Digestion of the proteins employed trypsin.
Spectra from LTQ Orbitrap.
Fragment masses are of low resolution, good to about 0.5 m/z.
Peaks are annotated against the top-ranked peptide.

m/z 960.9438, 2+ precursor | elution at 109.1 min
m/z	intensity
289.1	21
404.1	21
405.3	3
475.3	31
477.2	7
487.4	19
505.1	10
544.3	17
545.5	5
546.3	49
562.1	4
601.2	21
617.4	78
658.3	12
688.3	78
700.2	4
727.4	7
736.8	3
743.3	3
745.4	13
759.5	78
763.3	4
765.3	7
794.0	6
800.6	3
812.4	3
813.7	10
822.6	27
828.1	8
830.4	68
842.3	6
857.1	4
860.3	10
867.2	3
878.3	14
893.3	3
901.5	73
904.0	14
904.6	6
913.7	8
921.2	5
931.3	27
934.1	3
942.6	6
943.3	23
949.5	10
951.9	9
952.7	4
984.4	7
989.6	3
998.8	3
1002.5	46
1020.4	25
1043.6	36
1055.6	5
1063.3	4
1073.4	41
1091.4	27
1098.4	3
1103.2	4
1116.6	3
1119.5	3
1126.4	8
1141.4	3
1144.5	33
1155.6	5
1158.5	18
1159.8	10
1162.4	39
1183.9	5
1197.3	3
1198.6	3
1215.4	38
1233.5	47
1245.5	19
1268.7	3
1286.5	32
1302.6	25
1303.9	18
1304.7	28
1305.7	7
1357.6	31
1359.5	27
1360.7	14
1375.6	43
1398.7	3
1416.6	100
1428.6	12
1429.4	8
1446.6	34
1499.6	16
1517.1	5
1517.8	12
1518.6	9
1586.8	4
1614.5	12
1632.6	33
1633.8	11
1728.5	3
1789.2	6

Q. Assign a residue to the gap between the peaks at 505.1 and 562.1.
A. Subtraction gives 57.0, which matches the residue mass of glycine (G) (57.0).

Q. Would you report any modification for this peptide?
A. No, nothing to report.

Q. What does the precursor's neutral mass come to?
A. Multiplying (m/z − 1.00728) by 2 gives a neutral mass of 1919.873 Da.

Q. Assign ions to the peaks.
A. 289.1 is y3, 404.1 is y4, 475.3 is y5, 477.2 is a6, 505.1 is b6, 544.3 is b7-H2O, 546.3 is y6, 562.1 is b7, 601.2 is b8-H2O, 617.4 is y7, 658.3 is b9-H2O, 688.3 is y8, 745.4 is b10-H2O, 759.5 is y9, 763.3 is b10, 765.3 is y19(2+), 794.0 is y20(2+), 812.4 is y10-H2O, 822.6 is y21(2+), 830.4 is y10, 860.3 is b11-H2O, 878.3 is b11, 901.5 is y11, 904.0 is y22(2+), 931.3 is b12-H2O, 949.5 is b12, 951.9 is p-H2O(2+), 1002.5 is b13-H2O, 1020.4 is b13, 1043.6 is y13, 1073.4 is b14-H2O, 1091.4 is b14, 1141.4 is y14-NH3, 1144.5 is b15-H2O, 1158.5 is y14, 1162.4 is b15, 1215.4 is b16-H2O, 1233.5 is b16, 1245.5 is y15, 1286.5 is b17-H2O, 1302.6 is y16, 1304.7 is b17, 1305.7 is b17 M+1, 1357.6 is b18-H2O, 1359.5 is y17, 1360.7 is y17 M+1, 1375.6 is b18, 1398.7 is y18-H2O, 1416.6 is y18, 1428.6 is b19-H2O, 1429.4 is b19-H2O M+1, 1446.6 is b19, 1499.6 is b20-H2O, 1517.8 is b20, 1586.8 is y20, 1632.6 is b21

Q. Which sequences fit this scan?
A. GGYGGLGGGSDAAAAAAAAADGGR, near certain

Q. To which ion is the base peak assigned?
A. m/z 1416.6 is due to y18, that is, the last 18 residues (GGGSDAAAAAAAAADGGR), charge 1+.

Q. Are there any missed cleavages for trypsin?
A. No missed sites.

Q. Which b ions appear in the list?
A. b6, b7, b10, b11, b12, b13, b14, b15, b16, b17, b18, b19, b20 and b21.

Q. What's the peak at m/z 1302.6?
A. What appears at m/z 1302.6 is y16, namely the last 16 residues (GSDAAAAAAAAADGGR), charge 1+.